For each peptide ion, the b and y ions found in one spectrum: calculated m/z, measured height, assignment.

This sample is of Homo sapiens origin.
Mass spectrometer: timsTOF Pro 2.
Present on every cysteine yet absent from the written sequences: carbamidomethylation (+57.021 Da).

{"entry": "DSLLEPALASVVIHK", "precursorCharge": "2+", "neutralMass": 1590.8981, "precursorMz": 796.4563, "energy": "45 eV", "peaks": {"284.1717": [48, "y2"],"316.1503": [70, "b3"],"397.2558": [31, "y3"],"429.2344": [45, "b4"],"496.3242": [39, "y4"],"558.2770": [29, "b5"],"595.3926": [21, "y5"],"682.4246": [18, "y6"],"753.4617": [41, "y7"],"866.5458": [25, "y8"],"937.5829": [20, "y9"],"1034.6357": [100, "y10"],"1163.6783": [33, "y11"],"1276.7623": [16, "y12"]}}

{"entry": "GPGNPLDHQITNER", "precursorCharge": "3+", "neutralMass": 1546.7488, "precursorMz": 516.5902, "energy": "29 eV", "peaks": {"326.1459": [41, "b4"],"418.2045": [54, "y3"],"449.2305": [41, "y7^2+"],"506.7440": [71, "y8^2+"],"519.2521": [100, "y4"],"563.2860": [27, "y9^2+"],"611.8124": [72, "y10^2+"],"632.3362": [62, "y5"],"668.8339": [48, "y11^2+"],"697.3445": [34, "y12^2+"],"760.3948": [41, "y6"],"897.4537": [29, "y7"],"1012.4807": [54, "y8"],"1125.5647": [20, "y9"]}}

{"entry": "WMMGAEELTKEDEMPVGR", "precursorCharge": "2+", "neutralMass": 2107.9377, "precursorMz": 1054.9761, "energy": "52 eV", "peaks": {"428.2616": [100, "y4"],"559.3021": [65, "y5"],"688.3447": [45, "y6"],"835.3113": [42, "b7"],"932.4142": [58, "y8"],"1060.5092": [48, "y9"],"1161.5569": [80, "y10"],"1532.7261": [60, "y13"]}}

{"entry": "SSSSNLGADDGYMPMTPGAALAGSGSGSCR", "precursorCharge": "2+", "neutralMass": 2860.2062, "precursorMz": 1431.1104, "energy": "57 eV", "peaks": {"767.3101": [56, "y8"],"819.3479": [57, "b9"],"951.4313": [49, "y10"],"1247.5797": [100, "y14"],"1285.5001": [20, "b13"],"1348.6274": [64, "y15"],"1513.5934": [73, "b15"],"1576.7206": [37, "y17"]}}

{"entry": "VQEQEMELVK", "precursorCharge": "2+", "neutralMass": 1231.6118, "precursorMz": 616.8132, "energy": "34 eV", "peaks": {"359.2653": [57, "y3"],"614.2780": [12, "b5"],"619.3484": [33, "y5"],"745.3185": [70, "b6"],"748.3909": [49, "y6"],"876.4495": [49, "y7"],"987.4452": [31, "b8"],"1005.4921": [100, "y8"],"1086.5135": [87, "b9"],"1133.5507": [21, "y9"]}}

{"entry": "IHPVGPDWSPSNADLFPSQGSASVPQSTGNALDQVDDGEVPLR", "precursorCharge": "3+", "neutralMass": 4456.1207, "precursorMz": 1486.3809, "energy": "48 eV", "peaks": {"385.2558": [52, "y3"],"670.3882": [66, "y6"],"716.3726": [46, "b7"],"785.4152": [42, "y7"],"867.4177": [100, "b16^2+"],"989.4839": [12, "b9"],"999.5106": [52, "y9"],"1005.9900": [52, "y19^2+"],"1023.4894": [18, "b19^2+"],"1174.5508": [48, "b23^2+"],"1178.0748": [32, "y23^2+"],"1362.6572": [44, "y27^2+"]}}

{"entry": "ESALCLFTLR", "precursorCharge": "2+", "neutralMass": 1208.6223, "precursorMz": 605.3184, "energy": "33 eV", "peaks": {"217.0819": [66, "b2"],"288.1190": [40, "b3"],"288.2030": [34, "y2"],"389.2507": [79, "y3"],"401.2031": [33, "b4"],"536.3191": [93, "y4"],"649.4032": [43, "y5"],"809.4338": [100, "y6"],"922.5179": [94, "y7"],"993.5550": [42, "y8"],"1080.5870": [48, "y9"]}}

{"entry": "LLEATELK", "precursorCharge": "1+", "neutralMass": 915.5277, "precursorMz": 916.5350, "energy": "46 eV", "peaks": {"389.2395": [51, "y3"],"490.2871": [33, "y4"],"528.3028": [38, "b5"],"561.3243": [40, "y5"],"657.3454": [52, "b6"],"690.3668": [100, "y6"],"770.4294": [31, "b7"],"803.4509": [39, "y7"]}}

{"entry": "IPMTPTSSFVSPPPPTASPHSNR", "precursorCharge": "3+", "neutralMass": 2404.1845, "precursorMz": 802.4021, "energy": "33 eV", "peaks": {"342.1846": [27, "b3"],"443.2323": [20, "b4"],"532.2676": [78, "y10^2+"],"580.7940": [97, "y11^2+"],"629.3204": [100, "y12^2+"],"672.8364": [57, "y13^2+"],"728.3647": [16, "b7"],"768.3747": [20, "y7"],"815.3968": [32, "b8"],"869.4224": [10, "y8"],"962.4652": [27, "b9"],"966.4752": [39, "y9"],"981.9871": [16, "y19^2+"],"1061.5336": [12, "b10"],"1063.5280": [7, "y10"],"1148.5657": [51, "b11"],"1160.5807": [37, "y11"],"1257.6334": [32, "y12"],"1344.6655": [19, "y13"]}}

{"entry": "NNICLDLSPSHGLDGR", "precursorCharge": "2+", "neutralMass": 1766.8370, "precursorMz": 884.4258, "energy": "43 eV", "peaks": {"342.1772": [86, "b3"],"517.2729": [80, "y5"],"615.2919": [31, "b5"],"654.3318": [42, "y6"],"730.3188": [100, "b6"],"741.3638": [35, "y7"],"838.4166": [77, "y8"],"925.4486": [6, "y9"],"1038.5327": [13, "y10"]}}

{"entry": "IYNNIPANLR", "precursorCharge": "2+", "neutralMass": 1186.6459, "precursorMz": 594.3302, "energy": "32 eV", "peaks": {"277.1547": [17, "b2"],"288.2030": [19, "y2"],"391.1976": [13, "b3"],"473.2831": [13, "y4"],"505.2405": [18, "b4"],"570.3358": [100, "y5"],"618.3246": [11, "b5"],"683.4199": [23, "y6"],"797.4628": [17, "y7"],"911.5057": [16, "y8"],"1074.5691": [10, "y9"]}}

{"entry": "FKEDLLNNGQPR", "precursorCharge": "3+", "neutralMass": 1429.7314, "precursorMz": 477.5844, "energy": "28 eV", "peaks": {"276.1707": [19, "b2"],"286.1510": [52, "y5^2+"],"400.2303": [23, "y3"],"457.2518": [45, "y4"],"516.2615": [40, "b9^2+"],"520.2402": [20, "b4"],"571.2947": [42, "y5"],"633.3243": [49, "b5"],"685.3376": [100, "y6"],"746.4083": [17, "b6"],"798.4217": [27, "y7"],"860.4512": [31, "b7"],"1031.5156": [14, "b9"]}}